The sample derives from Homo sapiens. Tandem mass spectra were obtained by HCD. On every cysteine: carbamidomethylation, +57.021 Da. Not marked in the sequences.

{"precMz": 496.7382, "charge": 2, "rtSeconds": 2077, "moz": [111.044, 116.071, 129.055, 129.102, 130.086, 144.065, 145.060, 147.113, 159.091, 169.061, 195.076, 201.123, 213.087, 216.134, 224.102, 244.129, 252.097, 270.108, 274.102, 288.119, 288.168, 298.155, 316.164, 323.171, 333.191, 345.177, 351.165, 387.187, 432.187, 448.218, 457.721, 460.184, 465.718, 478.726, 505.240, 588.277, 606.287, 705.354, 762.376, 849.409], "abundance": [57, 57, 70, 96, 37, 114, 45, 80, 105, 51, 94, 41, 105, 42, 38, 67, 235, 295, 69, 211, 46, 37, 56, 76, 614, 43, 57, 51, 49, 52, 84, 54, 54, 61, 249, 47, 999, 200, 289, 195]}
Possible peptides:
  (ac)-TSGVTGDWK (firm, 99%)
Modifications: acetylation on the N-terminus | Precursor error: +0.8 ppm | Matched intensity: 80% | Protein's organism: Homo sapiens | Precursor neutral mass: 991.462 Da | Residues whose order the peaks leave open: none
Annotation:
* 116.071 = a1
* 129.102 = y1-H2O
* 130.086 = y1-NH3
* 144.065 = b1
* 145.060 = SG internal
* 147.113 = y1
* 159.091 = immonium W
* 201.123 = VT internal
* 213.087 = b2-H2O
* 244.129 = SGV internal
* 270.108 = b3-H2O
* 274.102 = TGD internal
* 288.119 = b3
* 316.164 = y2-NH3
* 333.191 = y2
* 345.177 = SGVT internal
* 387.187 = b4
* 448.218 = y3
* 460.184 = TGDW internal
* 505.240 = y4
* 588.277 = y5-H2O
* 606.287 = y5
* 705.354 = y6
* 762.376 = y7
* 849.409 = y8